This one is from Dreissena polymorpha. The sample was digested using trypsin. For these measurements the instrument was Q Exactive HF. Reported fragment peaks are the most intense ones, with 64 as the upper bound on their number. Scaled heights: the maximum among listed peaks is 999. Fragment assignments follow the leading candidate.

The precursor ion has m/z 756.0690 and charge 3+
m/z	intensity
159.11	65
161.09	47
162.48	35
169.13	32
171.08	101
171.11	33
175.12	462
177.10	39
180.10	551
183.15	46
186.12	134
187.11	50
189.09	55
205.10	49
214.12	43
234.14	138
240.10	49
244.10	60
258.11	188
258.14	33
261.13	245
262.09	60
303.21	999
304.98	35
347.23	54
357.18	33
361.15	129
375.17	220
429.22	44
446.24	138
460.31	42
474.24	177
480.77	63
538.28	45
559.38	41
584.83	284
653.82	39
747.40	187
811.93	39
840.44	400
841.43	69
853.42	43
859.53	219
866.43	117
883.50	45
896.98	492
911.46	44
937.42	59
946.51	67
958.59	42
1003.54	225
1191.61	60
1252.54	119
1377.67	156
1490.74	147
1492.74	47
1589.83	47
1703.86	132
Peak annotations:
| m/z | ion |
|---|---|
| 303.21 | y2 |
| 896.98 | y16++ |
| 175.12 | y1 |
| 840.44 | y15++ |
| 584.83 | y10++ |
| 261.13 | b2 |
| 1003.54 | y18++ |
| 375.17 | b3 |
| 747.40 | y13++ |
| 474.24 | b4 |
| 446.24 | a4 |
| 186.12 | int. NV-CO |
| 361.15 | int. M[+15.9949]NV |
| 946.51 | y17++ |
| 262.09 | int. M[+15.9949]N |
| 883.50 | y8 |
| 853.42 | b8-NH3 |
| 214.12 | int. NV |
| 811.93 | y14++ |
| 171.11 | int. IG |
Peptide matches:
  IM[+15.9949]NVIGEPIDERGPIPTDKR	0.99
Elemental formula: C97H164N28O32S
Mass error: +2.8 ppm
Bond coverage: 10 of 19
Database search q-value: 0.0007
Protein: ATP synthase subunit beta (DPMN_063231, A0A9D4HJY7)
Stretches of unproven order: I1-M2, P8-D10, E11-R12, G13-D18
Further peaks fit a co-eluting peptide: STSVGKKPDQYDVGSGVVLLSK/3 at m/z 755.41, with b2 189.09, y2 234.14, y3 347.23, y4 460.31, y5 559.38, y9 859.53, y10 958.59